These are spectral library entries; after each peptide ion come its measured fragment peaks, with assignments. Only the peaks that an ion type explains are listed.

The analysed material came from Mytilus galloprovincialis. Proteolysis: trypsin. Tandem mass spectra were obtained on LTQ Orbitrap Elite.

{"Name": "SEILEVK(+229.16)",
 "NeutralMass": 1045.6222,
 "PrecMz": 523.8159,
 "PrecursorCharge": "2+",
 "mz": [102.05, 189.09, 199.07, 199.18, 215.14, 217.08, 227.17, 230.17, 243.13, 302.17, 312.15, 330.16, 359.25, 376.27, 475.34, 586.37, 604.38, 717.47, 830.55],
 "intensity": [4, 69, 2, 13, 10, 100, 6, 26, 9, 2, 3, 16, 2, 60, 61, 13, 65, 44, 5],
 "assignment": ["Imm-E", "a(2)", "b(2)-18", "int(IL-28)", "int(EI-28)", "b(2)", "int(IL)", "tag ion", "int(EI)", "a(3)", "b(3)-18", "b(3)", "y(1)-17", "y(1)", "y(2)", "y(3)-18", "y(3)", "y(4)", "y(5)"]}
Probability: 99%

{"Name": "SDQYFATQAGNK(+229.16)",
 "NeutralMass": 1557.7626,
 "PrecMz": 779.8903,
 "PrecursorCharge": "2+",
 "mz": [101.07, 136.08, 175.07, 203.07, 219.11, 230.11, 230.17, 244.09, 264.13, 283.14, 292.13, 303.13, 311.14, 313.11, 314.10, 331.13, 376.28, 490.32, 494.19, 547.34, 618.38, 729.41, 746.44, 847.48, 918.52, 1065.59],
 "intensity": [58, 25, 23, 50, 11, 8, 100, 29, 12, 23, 10, 12, 12, 10, 9, 76, 32, 16, 15, 51, 68, 14, 28, 33, 34, 13],
 "assignment": ["Imm-Q", "Imm-Y", "a(2)", "b(2)", "int(FA)", "int(TQ)", "tag ion", "int(DQ)", "int(QY-28)", "int(YF-28)", "int(QY)", "a(3)", "int(YF)", "b(3)-18", "b(3)-17", "b(3)", "y(1)", "y(2)", "b(4)", "y(3)", "y(4)", "y(5)-17", "y(5)", "y(6)", "y(7)", "y(8)"]}
Probability: 99%